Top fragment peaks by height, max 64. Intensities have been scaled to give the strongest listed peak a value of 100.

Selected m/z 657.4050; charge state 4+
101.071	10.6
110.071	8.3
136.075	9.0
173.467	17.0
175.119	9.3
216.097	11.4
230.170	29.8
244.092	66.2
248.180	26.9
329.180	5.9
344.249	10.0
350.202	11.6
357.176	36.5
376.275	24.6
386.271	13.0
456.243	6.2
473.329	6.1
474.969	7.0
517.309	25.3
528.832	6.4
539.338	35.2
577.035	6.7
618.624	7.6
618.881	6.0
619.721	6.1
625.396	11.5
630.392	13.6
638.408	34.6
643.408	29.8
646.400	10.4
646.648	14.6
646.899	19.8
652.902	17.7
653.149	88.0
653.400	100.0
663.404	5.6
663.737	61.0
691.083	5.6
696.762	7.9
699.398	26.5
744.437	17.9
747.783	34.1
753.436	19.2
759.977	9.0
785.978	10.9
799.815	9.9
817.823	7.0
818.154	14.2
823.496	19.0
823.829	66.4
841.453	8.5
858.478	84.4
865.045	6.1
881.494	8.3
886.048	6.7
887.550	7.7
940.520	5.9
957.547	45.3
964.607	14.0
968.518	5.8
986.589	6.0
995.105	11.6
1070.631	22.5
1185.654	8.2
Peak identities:
imm(Q): 101.07
imm(Y): 136.08
tag ion: 230.17
b4++: 350.20
LQD internal: 357.18
y1: 376.28
b1: 386.27
LQDV internal: 456.24
b8+++: 474.97
b5++: 528.83
y2: 539.34
b12+++: 625.40
y3: 638.41
y12+++: 643.41
precursor-H2O++++: 652.90
precursor-NH3++++: 653.15
precursor-NH3++++ 13C: 653.40
b13+++: 663.74
b14+++: 696.76
b4: 699.40
y15+++: 747.78
y4: 753.44
b9-NH3++: 759.98
y11++: 785.98
b11-NH3++: 865.05
y5: 881.49
y12++: 964.61
b13-NH3++: 986.59
b13++: 995.11
Peptide matches:
#1 (tmt)-RPTDK(tmt)PLRLPLQDVYK(tmt), near certain, 99%
Mods: a TMT 6/10/11-plex tag on the N-terminus, a TMT 6/10/11-plex tag on K5 and a TMT 6/10/11-plex tag on K16; Elemental formula: C112[13C]12H207N28[15N]3O30; Mass error: -1.1 ppm; Matched intensity: 53%; Source protein: Elongation factor 1-alpha (CTHT_0012210, G0S136); Location: 239-254; Species: Chaetomium thermophilum; Measured neutral mass: 2625.591 Da; Order not fixed by the main ion series: P2-D4, P6-R8, L9-L11

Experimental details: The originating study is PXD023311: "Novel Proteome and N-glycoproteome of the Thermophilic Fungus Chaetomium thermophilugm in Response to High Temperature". The material is from Thermochaetoides thermophila. Cleaved with trypsin. Peptides were fragmented with HCD and the spectra were recorded on Q Exactive Plus.